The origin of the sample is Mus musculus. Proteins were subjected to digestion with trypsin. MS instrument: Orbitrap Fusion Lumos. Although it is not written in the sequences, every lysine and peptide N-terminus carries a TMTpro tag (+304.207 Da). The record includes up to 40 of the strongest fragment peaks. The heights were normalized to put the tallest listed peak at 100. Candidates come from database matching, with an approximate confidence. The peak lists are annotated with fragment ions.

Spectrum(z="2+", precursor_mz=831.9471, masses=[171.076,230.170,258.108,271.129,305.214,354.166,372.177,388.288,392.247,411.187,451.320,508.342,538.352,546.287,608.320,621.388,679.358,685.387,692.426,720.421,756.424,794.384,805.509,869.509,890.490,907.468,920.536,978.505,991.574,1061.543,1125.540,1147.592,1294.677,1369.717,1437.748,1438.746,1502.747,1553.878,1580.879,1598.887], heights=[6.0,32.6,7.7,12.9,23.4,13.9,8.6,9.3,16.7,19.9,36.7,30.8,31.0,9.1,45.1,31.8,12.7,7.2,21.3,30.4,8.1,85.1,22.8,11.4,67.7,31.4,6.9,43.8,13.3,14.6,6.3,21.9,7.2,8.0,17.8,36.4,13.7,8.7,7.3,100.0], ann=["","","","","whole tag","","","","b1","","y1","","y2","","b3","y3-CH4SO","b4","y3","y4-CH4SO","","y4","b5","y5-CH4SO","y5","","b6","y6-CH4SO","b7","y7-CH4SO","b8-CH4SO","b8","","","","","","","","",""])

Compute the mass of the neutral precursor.
Subtract 1.00728 from the m/z and multiply the result by 2: 1661.880 Da.

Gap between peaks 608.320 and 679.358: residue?
It works out to 71.038, which fits alanine (A) (residue mass 71.037).

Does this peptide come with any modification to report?
Yes, oxidation on M8.

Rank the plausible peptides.
STDADLAM(+15.99)SK
Confidence: secure
Other contenders: none in contention

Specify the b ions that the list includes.
b1, b3, b4, b5, b6, b7 and b8.

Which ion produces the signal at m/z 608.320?
The signal at m/z 608.320 corresponds to b3, namely the first 3 residues (STD), charge 1+.

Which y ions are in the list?
y1, y2, y3, y4 and y5.